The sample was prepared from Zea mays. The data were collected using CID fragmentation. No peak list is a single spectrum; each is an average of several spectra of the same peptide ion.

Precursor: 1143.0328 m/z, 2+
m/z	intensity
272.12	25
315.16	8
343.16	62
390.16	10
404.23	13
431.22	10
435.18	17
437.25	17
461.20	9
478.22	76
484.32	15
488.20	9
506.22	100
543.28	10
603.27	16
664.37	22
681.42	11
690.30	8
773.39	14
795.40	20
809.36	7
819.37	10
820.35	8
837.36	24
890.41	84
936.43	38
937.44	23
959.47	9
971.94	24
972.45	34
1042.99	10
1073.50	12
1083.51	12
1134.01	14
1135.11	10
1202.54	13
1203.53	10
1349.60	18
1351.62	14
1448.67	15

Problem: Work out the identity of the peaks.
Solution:
- 437.25: y(3) +YVR
- 664.37: y(5) +NL
- 795.40: y(6) +M
- 1073.50: y(8) +DY
- 1202.54: y(9) +E
- 1349.60: y(10) +F
- 1448.67: y(11) +V
- 890.41: y(14)^2 +PSF
- 971.94: y(15)^2 +Y
- 1042.99: y(17)^2 +AA
- 272.12: b(3) +AEA
- 343.16: b(4) +A
- 506.22: b(5) +Y
- 603.27: b(6) +P
- 690.30: b(7) +S
- 837.36: b(8) +F
- 936.43: b(9) +V
- 1083.51: b(10) +F
- 488.20: b(5)-H2O
- 819.37: b(8)-H2O
- 478.22: a(5)
- 1134.01: parent-H2O^2
- 431.22: int PSFV
- 435.18: int EAAY
- 937.44: b(9) isotope
- 972.45: y(15)^2 isotope
- 1203.53: y(9) isotope

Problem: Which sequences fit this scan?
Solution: AEAAYPSFVFEDYMNLYVR, 0.99

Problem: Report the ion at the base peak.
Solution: m/z 506.22 is identified as b(5), representing the first 5 residues (AEAAY), charge 1+.

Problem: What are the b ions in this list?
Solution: b3, b4, b5, b6, b7, b8, b9 and b10.

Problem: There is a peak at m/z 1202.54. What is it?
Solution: m/z 1202.54, ion y(9), the last 9 residues (EDYMNLYVR), charge 1+.